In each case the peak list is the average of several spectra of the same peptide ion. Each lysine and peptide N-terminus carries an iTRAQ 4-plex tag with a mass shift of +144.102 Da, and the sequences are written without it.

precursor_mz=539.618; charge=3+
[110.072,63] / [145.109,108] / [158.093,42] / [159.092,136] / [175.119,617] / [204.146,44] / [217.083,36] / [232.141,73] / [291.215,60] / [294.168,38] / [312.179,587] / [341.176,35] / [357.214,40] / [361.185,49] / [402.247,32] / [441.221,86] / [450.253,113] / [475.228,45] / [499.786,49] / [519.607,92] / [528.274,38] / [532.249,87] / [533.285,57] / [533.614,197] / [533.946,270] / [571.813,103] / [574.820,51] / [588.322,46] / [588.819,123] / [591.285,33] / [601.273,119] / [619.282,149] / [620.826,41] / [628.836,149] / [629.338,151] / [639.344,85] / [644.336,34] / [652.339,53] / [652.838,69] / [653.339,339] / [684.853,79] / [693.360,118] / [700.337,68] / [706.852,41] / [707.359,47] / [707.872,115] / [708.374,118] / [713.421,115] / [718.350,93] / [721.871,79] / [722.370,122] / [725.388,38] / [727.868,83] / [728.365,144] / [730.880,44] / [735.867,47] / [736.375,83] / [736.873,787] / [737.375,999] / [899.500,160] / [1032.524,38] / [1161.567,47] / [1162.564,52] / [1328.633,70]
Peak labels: 110.072: imm. H | 145.109: tag ion | 158.093: y1-NH3 | 159.092: imm. W | 175.119: y1 | 204.146: a1 | 232.141: b1 | 294.168: y2-H2O | 312.179: y2 | 357.214: y4²⁺ | 361.185: b2 | 402.247: int KE | 441.221: y3 | 450.253: y5²⁺ | 475.228: b3 | 499.786: y6²⁺ | 532.249: b4 | 533.614: prec-H2O³⁺ | 533.946: prec-NH3³⁺ | 571.813: y8²⁺ | 588.322: int WKE | 588.819: b8²⁺ | 591.285: a5 | 601.273: b5-H2O | 619.282: b5 | 628.836: y9²⁺ | 629.338: y9²⁺+i | 644.336: b9-H2O²⁺ | 653.339: b9²⁺ | 693.360: y10²⁺ | 700.337: b6-H2O | 713.421: y4 | 718.350: b6 | 721.871: b10²⁺ | 722.370: b10²⁺+i | 725.388: int WKEH | 899.500: y5
Proposed peptides:
  SENGSVWKEHR	99%
Modified residues: only the fixed ones | Monoisotopic mass: 1615.8310 Da | Share of listed intensity explained: 58% | Cleavages seen: 10 of 10

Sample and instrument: The biological material was derived from Plasmodium falciparum. The peptide ions were fragmented by HCD.